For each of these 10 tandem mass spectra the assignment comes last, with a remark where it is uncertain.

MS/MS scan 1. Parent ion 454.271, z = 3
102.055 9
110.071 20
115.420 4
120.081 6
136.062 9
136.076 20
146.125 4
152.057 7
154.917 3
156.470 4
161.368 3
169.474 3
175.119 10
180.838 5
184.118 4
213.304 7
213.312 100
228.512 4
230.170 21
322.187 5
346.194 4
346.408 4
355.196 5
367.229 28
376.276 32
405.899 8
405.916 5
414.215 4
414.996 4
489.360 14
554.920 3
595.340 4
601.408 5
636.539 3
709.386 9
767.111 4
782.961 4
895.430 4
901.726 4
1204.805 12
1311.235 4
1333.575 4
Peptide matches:
1) [TMT6plex]-HVENYLK[TMT6plex] (moderate, 75%)
2) something else (very low, 25%)
Measured neutral mass: 1359.791 Da
Ion assignments: y1 (376.276); b1 (367.229); tag ion (230.170); immonium Y (136.076); immonium H (110.071); y2 (489.360); immonium E (102.055); b4 (709.386); b4(2+) (355.196); b3 (595.340); b4-H2O(2+) (346.194); b1(2+) (184.118)

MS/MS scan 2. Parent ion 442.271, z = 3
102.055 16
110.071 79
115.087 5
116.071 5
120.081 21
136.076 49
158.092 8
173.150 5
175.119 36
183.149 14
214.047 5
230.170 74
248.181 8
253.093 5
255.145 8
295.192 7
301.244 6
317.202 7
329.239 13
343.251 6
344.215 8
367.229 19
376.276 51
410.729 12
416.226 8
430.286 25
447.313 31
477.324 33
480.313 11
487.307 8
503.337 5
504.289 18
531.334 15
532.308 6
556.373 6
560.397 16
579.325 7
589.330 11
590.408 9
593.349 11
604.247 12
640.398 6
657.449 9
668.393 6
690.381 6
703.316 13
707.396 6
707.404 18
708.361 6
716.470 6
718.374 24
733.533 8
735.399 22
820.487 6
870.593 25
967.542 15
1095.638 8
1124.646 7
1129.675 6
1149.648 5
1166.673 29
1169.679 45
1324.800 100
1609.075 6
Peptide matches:
1) [TMT6plex]-RYGELTK[TMT6plex] (low, 55%)
2) something else (low, 45%)
Measured neutral mass: 1323.791 Da
Ion assignments: precursor (1324.800); tag ion (230.170); y1 (376.276); immonium Y (136.076); y2 (477.324); b4-NH3 (718.374); b4 (735.399); a4 (707.404); immonium E (102.055); b2-H2O (531.334); b3-NH3 (589.330); y3 (590.408); b5-NH3(2+) (416.226); b2-NH3 (532.308)

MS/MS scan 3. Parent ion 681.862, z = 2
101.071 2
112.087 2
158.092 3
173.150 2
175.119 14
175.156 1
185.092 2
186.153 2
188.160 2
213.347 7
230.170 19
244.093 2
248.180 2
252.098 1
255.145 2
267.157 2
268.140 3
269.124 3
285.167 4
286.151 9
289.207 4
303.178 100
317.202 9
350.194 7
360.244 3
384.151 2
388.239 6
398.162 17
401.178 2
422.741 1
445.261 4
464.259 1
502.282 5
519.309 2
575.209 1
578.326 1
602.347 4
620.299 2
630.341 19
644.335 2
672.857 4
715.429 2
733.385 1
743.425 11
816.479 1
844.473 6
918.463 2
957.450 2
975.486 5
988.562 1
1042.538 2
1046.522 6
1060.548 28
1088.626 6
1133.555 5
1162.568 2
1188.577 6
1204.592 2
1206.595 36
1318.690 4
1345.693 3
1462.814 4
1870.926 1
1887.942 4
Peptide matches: unidentified
Measured neutral mass: 1361.709 Da

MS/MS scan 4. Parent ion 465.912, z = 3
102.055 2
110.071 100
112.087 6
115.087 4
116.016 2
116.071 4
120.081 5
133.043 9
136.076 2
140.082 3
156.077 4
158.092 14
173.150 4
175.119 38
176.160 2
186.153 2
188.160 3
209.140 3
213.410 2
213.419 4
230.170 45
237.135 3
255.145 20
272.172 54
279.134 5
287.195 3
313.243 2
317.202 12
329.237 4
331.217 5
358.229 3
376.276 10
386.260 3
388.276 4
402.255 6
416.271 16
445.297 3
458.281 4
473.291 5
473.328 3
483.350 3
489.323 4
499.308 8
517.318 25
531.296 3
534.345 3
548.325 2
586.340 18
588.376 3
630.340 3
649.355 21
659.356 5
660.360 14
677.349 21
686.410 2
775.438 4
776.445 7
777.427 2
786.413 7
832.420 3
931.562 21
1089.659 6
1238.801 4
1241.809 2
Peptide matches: unassigned
Measured neutral mass: 1394.714 Da

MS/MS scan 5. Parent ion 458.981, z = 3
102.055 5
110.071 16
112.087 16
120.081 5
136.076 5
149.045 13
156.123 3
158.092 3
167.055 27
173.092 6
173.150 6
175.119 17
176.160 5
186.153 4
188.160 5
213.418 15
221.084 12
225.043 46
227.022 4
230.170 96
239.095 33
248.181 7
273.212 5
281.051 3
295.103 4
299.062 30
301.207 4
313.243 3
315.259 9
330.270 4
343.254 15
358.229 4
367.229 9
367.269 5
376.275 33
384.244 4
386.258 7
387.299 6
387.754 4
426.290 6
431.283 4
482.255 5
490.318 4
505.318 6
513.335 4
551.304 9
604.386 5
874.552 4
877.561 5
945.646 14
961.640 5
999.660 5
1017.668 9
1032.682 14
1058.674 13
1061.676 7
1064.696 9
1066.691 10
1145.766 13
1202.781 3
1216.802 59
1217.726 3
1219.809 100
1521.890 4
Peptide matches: unknown
Measured neutral mass: 1373.921 Da

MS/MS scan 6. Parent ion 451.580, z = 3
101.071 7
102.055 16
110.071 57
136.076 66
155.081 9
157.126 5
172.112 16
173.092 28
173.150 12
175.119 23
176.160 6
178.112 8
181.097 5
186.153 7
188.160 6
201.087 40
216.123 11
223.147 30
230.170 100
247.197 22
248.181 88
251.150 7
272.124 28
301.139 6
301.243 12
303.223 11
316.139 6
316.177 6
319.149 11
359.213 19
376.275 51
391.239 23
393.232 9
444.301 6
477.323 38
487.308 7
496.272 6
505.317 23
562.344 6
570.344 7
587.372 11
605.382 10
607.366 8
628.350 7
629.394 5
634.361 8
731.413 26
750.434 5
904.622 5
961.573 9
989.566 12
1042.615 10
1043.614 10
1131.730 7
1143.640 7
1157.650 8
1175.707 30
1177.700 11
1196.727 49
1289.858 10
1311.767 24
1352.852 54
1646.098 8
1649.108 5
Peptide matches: unassigned
Measured neutral mass: 1351.718 Da

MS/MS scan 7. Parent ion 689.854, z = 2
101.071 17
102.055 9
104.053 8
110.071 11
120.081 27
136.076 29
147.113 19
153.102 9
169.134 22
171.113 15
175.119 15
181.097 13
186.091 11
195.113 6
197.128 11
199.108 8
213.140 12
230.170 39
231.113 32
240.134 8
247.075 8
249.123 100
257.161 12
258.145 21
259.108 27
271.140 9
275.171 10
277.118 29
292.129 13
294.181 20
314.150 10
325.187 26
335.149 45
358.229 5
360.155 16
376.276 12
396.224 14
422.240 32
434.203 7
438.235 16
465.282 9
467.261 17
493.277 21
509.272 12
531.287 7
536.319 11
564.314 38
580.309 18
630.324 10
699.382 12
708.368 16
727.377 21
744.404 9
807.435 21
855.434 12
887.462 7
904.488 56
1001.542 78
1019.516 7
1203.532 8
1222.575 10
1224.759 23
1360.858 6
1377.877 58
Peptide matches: no reliable match
Measured neutral mass: 1377.693 Da

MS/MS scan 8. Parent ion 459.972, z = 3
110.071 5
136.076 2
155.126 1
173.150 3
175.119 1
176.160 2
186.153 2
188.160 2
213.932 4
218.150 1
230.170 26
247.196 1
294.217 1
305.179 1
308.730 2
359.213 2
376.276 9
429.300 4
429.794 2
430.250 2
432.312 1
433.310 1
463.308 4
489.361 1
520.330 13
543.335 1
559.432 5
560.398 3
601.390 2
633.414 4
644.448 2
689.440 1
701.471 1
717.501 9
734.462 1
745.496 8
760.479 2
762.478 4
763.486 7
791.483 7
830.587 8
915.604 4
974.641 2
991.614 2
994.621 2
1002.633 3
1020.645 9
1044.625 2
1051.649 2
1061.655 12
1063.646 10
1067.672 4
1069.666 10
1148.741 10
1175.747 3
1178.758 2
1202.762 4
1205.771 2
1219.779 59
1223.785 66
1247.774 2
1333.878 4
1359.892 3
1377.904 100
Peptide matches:
1) [TMT6plex]-K[TMT6plex]GTLGSK[TMT6plex] (high, 95%)
Chemical formula: C53[13C]12H115N12[15N]3O16
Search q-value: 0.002
Measured neutral mass: 1376.894 Da
Ion assignments: precursor (1377.904); tag ion (230.170); y3 (520.330); a3 (717.501); y1 (376.276); b3 (745.496); y6 (791.483); a1 (559.432); y4 (633.414); b5 (915.604); y2 (463.308); b6 (1002.633); a6 (974.641); b2 (644.448); b4(2+) (429.794); y5 (734.462); b1(2+) (294.217)

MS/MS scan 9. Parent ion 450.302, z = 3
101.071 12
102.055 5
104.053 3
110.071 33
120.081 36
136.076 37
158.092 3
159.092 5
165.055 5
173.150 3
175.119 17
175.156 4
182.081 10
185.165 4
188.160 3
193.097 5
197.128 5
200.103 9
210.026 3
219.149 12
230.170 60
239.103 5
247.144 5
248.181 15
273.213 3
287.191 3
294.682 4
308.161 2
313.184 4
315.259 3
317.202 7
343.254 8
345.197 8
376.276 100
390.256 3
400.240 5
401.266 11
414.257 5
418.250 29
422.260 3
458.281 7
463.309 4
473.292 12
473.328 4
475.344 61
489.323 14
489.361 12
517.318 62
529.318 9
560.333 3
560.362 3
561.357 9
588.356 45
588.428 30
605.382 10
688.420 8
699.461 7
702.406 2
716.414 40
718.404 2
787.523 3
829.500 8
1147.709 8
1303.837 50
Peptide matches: not identified
Measured neutral mass: 1347.884 Da

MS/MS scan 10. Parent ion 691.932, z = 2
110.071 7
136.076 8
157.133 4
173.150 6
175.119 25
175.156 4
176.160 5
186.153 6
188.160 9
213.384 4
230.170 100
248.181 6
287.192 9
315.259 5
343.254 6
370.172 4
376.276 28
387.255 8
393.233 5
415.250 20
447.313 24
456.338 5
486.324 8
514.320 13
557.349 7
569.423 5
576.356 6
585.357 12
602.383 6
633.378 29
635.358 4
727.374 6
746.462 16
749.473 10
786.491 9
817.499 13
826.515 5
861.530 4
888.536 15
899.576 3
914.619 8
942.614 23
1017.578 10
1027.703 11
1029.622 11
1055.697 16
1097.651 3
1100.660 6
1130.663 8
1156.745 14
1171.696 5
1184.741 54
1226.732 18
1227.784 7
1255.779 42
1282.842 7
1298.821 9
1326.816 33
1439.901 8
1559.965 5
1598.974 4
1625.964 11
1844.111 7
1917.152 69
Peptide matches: unassigned
Measured neutral mass: 1381.849 Da

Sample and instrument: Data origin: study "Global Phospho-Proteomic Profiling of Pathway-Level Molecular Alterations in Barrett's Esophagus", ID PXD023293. Organism(s): Homo sapiens. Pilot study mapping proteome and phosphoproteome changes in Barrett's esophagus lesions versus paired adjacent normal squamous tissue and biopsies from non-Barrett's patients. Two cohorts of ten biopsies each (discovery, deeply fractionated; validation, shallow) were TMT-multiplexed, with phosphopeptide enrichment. Protease used: trypsin. Acquisition was done on Q Exactive HF-X. The peak lists were processed by MaxQuant, which moves fragments of known charge to their 1+ m/z.